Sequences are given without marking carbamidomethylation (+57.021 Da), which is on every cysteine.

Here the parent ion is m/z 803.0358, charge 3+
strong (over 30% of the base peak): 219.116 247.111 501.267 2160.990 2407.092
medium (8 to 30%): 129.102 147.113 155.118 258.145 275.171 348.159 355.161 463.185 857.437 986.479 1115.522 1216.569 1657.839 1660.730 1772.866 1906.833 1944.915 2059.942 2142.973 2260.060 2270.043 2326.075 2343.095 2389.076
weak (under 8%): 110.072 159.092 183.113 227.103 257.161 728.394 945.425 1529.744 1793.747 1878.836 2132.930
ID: M[Oxidation]VTDGDDKANKTEEENIPEQK (confidence 99%)
Mods: oxidation on M1
Monoisotopic mass: 2406.0857 Da
Precursor error: -0.0 ppm
Share of listed intensity explained: 86%
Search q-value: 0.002
Measured neutral mass: 2406.086 Da
Explained peaks:
m/z 147.113: y1
m/z 275.171: y2
m/z 501.267: y4
m/z 728.394: y6
m/z 857.437: y7
m/z 986.479: y8
m/z 1115.522: y9
m/z 1216.569: y10
m/z 1529.744: y13
m/z 1657.839: y14
m/z 1772.866: y15
m/z 1944.915: y17
m/z 2059.942: y18
m/z 2160.990: y19
m/z 2260.060: y20
m/z 247.111: b2
m/z 348.159: b3
m/z 463.185: b4
m/z 1793.747: b16
m/z 1906.833: b17
m/z 2132.930: b19
m/z 129.102: y1-H2O
m/z 257.161: y2-H2O
m/z 258.145: y2-NH3
m/z 2142.973: y19-H2O
m/z 183.113: b2-CH4SO
m/z 219.116: a2
m/z 1878.836: a17
m/z 2407.092: parent
m/z 227.103: int PE
m/z 355.161: int PEQ

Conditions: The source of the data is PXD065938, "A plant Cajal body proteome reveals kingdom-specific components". The material is from Nicotiana benthamiana. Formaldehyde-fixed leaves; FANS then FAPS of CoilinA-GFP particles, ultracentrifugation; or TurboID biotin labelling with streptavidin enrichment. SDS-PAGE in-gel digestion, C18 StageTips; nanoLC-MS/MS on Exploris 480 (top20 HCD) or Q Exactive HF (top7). Experimental condition: material: leaf; extract: streptavidin-enriched biotinylated proteins; treatment: biotin labelling; method: Q Exactive HF, top7; pooled peak list. The proteins were cleaved with trypsin. Processing: isotope clusters collapsed and converted to charge 1; other peaks left as measured.